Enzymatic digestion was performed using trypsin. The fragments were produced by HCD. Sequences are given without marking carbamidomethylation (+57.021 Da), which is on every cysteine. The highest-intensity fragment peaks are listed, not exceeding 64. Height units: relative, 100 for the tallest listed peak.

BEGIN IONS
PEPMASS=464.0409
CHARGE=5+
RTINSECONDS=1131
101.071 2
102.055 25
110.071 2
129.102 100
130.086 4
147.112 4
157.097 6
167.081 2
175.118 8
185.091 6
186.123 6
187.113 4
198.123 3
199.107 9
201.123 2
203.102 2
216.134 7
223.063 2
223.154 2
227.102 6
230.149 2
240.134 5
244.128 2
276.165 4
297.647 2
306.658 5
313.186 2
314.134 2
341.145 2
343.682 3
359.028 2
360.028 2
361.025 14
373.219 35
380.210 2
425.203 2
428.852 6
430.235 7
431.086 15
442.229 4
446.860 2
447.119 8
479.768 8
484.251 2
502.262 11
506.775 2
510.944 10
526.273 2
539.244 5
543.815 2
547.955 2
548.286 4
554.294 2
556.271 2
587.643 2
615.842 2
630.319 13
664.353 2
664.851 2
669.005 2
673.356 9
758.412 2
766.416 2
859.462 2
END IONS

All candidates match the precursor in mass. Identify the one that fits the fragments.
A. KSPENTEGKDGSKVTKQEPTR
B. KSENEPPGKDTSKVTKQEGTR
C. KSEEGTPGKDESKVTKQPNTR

Best fit: A

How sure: very high
Annotation:
373.219  y3
102.055  imm(E)
630.319  y5
502.262  y4
510.944  y14+++
199.107  b2-NH3
673.356  y12++
479.768  y8++
175.118  y1
216.134  b2
430.235  y7++
227.102  internal PE
186.123  internal GK
157.097  b3++
185.091  internal SP
306.658  y5-H2O++
539.244  b5-NH3
187.113  y3++
442.229  b4
276.165  y2
198.123  b2-H2O
758.412  y6
244.128  internal KD
859.462  y7
587.643  y16+++
101.071  imm(Q)
556.271  b5
313.186  b3
664.851  y12-H2O++ 13C
341.145  internal PEN
230.149  internal TK
425.203  b4-NH3
201.123  internal VT
615.842  y11++
167.081  internal SP-H2O
484.251  y4-H2O
314.134  internal SPE
543.815  y9++
664.353  y12-H2O++